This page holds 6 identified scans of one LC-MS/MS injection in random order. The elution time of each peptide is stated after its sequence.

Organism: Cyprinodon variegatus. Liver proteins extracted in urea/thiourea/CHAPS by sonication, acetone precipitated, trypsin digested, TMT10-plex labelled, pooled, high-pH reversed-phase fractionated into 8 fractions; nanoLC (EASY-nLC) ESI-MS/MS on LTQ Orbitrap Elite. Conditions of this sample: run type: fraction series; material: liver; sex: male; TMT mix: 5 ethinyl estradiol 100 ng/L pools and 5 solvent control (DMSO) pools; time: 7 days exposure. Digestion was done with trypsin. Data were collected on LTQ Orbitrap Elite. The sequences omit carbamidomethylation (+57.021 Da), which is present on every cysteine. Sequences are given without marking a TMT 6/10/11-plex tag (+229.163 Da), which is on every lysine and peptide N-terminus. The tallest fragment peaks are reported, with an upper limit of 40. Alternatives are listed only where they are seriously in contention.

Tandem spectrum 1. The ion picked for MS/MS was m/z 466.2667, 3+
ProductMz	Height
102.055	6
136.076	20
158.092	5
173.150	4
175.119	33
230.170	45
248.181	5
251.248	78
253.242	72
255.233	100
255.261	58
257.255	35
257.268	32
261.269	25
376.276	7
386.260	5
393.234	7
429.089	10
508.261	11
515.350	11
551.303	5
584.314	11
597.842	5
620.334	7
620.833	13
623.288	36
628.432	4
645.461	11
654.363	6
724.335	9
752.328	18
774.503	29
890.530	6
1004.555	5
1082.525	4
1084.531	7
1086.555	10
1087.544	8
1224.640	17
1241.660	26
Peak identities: 175.12 y1+ +R | 645.46 y3+ +LK | 774.50 y4+ +E | 1004.56 y6+ +DD | 393.23 b1+ +Y | 508.26 b2+ +D | 623.29 b3+ +D | 752.33 b4+ +E | 158.09 y1-NH3+ | 515.35 y2-NH3+ | 628.43 y3-NH3+ | 724.34 a4+ | 102.06 E immonium | 136.08 Y immonium | 230.17 tag ion
Putative IDs:
  YDDELKR (98%)
Retention time: 68.8 min

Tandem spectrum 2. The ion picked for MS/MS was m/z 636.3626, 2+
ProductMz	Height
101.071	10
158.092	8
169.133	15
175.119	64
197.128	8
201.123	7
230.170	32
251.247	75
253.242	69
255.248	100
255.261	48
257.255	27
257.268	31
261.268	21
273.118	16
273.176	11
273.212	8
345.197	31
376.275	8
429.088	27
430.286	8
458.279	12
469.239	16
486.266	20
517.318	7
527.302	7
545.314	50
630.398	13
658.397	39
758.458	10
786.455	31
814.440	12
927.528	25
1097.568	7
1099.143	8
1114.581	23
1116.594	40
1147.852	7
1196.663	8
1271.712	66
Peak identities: 175.12 y1+ +R | 486.27 y4+ +PVD | 814.44 y7+ +SLQ | 927.53 y8+ +L | 345.20 b1+ +D | 458.28 b2+ +L | 545.31 b3+ +S | 658.40 b4+ +L | 786.46 b5+ +Q | 158.09 y1-NH3+ | 273.12 y2-NH3+ | 469.24 y4-NH3+ | 527.30 b3-H2O+ | 430.29 a2+ | 517.32 a3+ | 630.40 a4+ | 758.46 a5+ | 1271.71 prec+ | 101.07 Q immonium | 230.17 tag ion
Putative IDs:
  DLSLQPVDR (99%)
Retention time: 96.4 min

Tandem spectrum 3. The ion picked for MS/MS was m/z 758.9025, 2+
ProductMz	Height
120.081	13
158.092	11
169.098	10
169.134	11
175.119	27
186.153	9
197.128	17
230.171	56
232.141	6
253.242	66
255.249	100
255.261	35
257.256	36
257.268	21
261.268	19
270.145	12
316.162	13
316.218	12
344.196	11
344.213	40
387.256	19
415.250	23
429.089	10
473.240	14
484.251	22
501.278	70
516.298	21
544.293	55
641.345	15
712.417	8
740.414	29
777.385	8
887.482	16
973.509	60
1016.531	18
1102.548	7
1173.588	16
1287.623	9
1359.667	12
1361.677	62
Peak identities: 175.12 y1+ +R | 232.14 y2+ +G | 501.28 y5+ +PAT | 777.39 y7+ +FE | 973.51 y9+ +PV | 1102.55 y10+ +E | 1173.59 y11+ +A | 344.21 b1+ +N | 415.25 b2+ +A | 544.29 b3+ +E | 641.35 b4+ +P | 740.41 b5+ +V | 887.48 b6+ +F | 1016.53 b7+ +E | 158.09 y1-NH3+ | 316.16 y3-NH3+ | 484.25 y5-NH3+ | 316.22 a1+ | 387.26 a2+ | 516.30 a3+ | 712.42 a5+ | 169.10 int(PA) | 169.13 int(PV-CO) | 197.13 int(PV) | 270.15 int(PAT) | 344.20 int(PVF) | 473.24 int(EPVF) | 120.08 F immonium | 230.17 tag ion
Putative IDs:
  NAEPVFEPATGR (99%)
Retention time: 87.0 min

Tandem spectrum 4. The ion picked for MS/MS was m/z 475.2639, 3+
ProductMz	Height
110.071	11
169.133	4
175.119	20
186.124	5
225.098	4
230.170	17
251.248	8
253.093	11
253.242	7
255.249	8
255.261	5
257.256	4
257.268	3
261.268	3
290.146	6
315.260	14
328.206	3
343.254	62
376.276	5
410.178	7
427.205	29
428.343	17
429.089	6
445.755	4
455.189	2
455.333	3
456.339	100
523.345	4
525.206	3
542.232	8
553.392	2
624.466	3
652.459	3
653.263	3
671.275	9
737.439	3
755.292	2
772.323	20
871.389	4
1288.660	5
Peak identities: 175.12 y1+ +R | 290.15 y2+ +D | 427.21 y3+ +H | 542.23 y4+ +D | 671.28 y5+ +E | 772.32 y6+ +T | 871.39 y7+ +V | 343.25 b1+ +L | 456.34 b2+ +I | 553.39 b3+ +P | 652.46 b4+ +V | 410.18 y3-NH3+ | 525.21 y4-NH3+ | 653.26 y5-H2O+ | 755.29 y6-NH3+ | 315.26 a1+ | 428.34 a2+ | 624.47 a4+ | 225.10 int(DH-CO) | 253.09 int(DH) | 110.07 H immonium | 230.17 tag ion
Putative IDs:
  LIPVTEDHDR (99%)
Retention time: 79.7 min

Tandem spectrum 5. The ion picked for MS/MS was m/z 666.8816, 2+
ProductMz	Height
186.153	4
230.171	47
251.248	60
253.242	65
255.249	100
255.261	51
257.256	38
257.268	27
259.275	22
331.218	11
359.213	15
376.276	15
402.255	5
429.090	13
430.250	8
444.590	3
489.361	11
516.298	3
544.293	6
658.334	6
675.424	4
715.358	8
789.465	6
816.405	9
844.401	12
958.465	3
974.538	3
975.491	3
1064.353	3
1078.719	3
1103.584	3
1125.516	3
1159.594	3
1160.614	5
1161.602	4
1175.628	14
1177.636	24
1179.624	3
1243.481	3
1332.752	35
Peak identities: 376.28 y1+ +K | 489.36 y2+ +L | 675.42 y4+ +GE | 789.47 y5+ +N | 974.54 y7+ +AN | 359.21 b1+ +E | 430.25 b2+ +A | 544.29 b3+ +N | 658.33 b4+ +N | 715.36 b5+ +G | 844.40 b6+ +E | 331.22 a1+ | 402.26 a2+ | 516.30 a3+ | 816.41 a6+ | 1332.75 prec+ | 230.17 tag ion
Putative IDs:
  EANNGELK (99%)
Retention time: 61.2 min

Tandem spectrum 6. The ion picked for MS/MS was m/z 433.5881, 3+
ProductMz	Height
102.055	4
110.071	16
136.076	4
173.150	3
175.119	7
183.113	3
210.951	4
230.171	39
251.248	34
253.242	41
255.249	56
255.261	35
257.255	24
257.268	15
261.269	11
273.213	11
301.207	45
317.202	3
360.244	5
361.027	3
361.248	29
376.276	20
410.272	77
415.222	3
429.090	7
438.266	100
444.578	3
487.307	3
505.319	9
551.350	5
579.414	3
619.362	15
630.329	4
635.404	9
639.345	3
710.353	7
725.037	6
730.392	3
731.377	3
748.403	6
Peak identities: 376.28 y1+ +K | 505.32 y2+ +E | 619.36 y3+ +N | 748.40 y4+ +E | 301.21 b1+ +A | 438.27 b2+ +H | 551.35 b3+ +L | 487.31 y2-H2O+ | 730.39 y4-H2O+ | 731.38 y4-NH3+ | 273.21 a1+ | 410.27 a2+ | 102.06 E immonium | 110.07 H immonium | 230.17 tag ion
Putative IDs:
  AHLENEK (99%)
Retention time: 47.4 min